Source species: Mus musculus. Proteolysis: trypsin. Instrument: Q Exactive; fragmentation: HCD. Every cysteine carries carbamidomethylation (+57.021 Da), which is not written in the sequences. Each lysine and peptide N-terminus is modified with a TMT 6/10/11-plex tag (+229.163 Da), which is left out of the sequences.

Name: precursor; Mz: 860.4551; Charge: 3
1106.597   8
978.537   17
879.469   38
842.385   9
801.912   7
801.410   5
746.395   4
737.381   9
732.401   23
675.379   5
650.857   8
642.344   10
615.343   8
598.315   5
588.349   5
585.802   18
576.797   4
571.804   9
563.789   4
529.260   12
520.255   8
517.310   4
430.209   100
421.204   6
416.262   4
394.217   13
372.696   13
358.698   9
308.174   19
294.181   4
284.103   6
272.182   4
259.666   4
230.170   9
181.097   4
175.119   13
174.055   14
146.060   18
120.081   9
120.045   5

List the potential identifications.
NRDEDPTLLW(kyn)QVFGSATGLAR
Estimated probability: 90%

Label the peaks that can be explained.
120.08 -> immonium F, 175.12 -> y1, 230.17 -> intact tag, 308.17 -> b3++, 372.70 -> b4++, 416.26 -> y4, 421.20 -> b5-H2O++, 430.21 -> b5++, 517.31 -> y5, 520.26 -> b7-H2O++, 529.26 -> b7++, 576.80 -> b8-H2O++, 585.80 -> b8++, 588.35 -> y6, 598.32 -> b3-NH3, 615.34 -> b3, 642.34 -> b9++, 675.38 -> y7, 732.40 -> y8, 737.38 -> b10++, 801.41 -> b11++, 801.91 -> b11++ isotope, 842.39 -> b5-NH3, 879.47 -> y9, 978.54 -> y10, 1106.60 -> y11